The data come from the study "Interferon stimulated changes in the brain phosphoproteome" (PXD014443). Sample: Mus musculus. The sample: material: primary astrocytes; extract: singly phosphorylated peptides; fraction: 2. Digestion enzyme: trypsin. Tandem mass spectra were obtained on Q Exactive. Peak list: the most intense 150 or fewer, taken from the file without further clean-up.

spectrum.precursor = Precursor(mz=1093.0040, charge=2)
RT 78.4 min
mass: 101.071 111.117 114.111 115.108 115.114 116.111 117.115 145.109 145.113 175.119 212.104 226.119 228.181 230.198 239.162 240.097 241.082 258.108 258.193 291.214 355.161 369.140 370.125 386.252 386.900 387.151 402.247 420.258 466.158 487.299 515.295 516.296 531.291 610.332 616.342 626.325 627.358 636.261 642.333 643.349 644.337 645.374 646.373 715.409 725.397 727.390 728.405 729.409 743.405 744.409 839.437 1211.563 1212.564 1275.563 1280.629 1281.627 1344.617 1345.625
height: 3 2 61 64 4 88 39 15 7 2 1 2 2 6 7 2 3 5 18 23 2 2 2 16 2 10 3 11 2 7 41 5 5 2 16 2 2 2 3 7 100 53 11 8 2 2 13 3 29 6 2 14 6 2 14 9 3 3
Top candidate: (+144.10)-LQEEVPS(+79.97)EEQM(+15.99)PQEK(+144.10) [confident]
Mods: an iTRAQ 4-plex tag on the N-terminus, phosphorylation on S7, oxidation on M11 and an iTRAQ 4-plex tag on K15; Mass error: +1.5 ppm; Share of listed intensity explained: 88%; Cleavages seen: 8 of 14; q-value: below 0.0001; Source protein: Golgi membrane protein 1 (Golm1, Q91XA2); Measured neutral mass: 2183.993 Da
Matched peaks: 101.07 [Imm-Q], 114.11 [tag reporter], 115.11 [tag reporter], 115.11 [tag reporter], 116.11 [tag reporter], 117.12 [tag reporter], 145.11 [tag ion], 226.12 [int. PQ], 230.20 [a1], 240.10 [int. QE-H2O], 258.11 [int. QE], 258.19 [b1], 291.21 [y1], 355.16 [int. PQE], 369.14 [int. QEE-H2O], 386.25 [b2], 387.15 [int. QEE], 402.25 [y2-H2O], 420.26 [y2], 487.30 [a3], 515.30 [b3], 516.30 [b3 13C], 531.29 [y3-NH3], 616.34 [a4], 626.33 [b4-H2O], 627.36 [y4-H2O], 644.34 [b4], 645.37 [y4], 646.37 [y4 13C], 715.41 [a5], 725.40 [b5-H2O], 728.41 [y5-CH4SO], 729.41 [y5-CH4SO 13C], 743.41 [b5], 744.41 [b5 13C], 1344.62 [y10-H3PO4], 1345.63 [y10-H3PO4 13C]